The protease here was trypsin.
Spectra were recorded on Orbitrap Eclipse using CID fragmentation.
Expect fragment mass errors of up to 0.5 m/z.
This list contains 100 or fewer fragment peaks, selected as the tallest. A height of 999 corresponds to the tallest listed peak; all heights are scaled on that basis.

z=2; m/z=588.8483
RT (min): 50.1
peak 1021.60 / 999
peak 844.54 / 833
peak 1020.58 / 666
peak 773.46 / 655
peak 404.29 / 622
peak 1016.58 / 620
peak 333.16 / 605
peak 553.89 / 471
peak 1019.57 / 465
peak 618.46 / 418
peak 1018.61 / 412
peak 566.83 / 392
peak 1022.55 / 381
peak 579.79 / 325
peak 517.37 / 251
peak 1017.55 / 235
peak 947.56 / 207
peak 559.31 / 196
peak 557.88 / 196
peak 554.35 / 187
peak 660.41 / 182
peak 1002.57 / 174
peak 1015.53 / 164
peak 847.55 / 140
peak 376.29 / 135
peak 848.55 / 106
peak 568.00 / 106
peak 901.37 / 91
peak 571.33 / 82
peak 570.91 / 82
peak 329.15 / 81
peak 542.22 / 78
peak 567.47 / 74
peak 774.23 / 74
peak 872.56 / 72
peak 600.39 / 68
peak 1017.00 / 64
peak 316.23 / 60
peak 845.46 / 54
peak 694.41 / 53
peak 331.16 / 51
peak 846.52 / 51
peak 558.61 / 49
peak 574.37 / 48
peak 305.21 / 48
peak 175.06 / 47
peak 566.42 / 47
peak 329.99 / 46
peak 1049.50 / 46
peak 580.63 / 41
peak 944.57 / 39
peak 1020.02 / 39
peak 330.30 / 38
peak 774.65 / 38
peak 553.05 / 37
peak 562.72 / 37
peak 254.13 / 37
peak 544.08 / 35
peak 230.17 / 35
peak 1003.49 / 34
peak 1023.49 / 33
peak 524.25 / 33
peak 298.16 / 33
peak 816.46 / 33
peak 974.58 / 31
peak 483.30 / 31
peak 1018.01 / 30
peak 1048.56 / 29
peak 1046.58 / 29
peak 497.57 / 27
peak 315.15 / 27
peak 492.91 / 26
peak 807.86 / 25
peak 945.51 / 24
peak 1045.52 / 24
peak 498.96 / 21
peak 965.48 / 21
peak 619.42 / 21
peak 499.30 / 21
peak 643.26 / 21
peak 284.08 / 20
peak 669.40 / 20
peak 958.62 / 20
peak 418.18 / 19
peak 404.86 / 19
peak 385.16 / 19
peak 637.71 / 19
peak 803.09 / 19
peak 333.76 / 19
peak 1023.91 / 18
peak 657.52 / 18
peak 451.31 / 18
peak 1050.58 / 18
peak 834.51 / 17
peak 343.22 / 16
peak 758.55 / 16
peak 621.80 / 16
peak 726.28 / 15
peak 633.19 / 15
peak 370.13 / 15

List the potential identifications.
[TMTpro]-VITPEGTR (99%)

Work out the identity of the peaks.
mz,ion
175.06,y1
316.23,y3-NH3
333.16,y3
376.29,a1
404.29,b1
499.30,b2-H2O
517.37,b2
559.31,y5
579.79,parent-H2O(2+)
600.39,b3-H2O
618.46,b3
619.42,b3 isotope
660.41,y6
773.46,y7
844.54,b5
845.46,b5 isotope
974.58,a7
1002.57,b7
1003.49,b7 isotope

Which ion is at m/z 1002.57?
The signal at m/z 1002.57 is annotated b7: the first 7 residues (VITPEGT), charge 1+.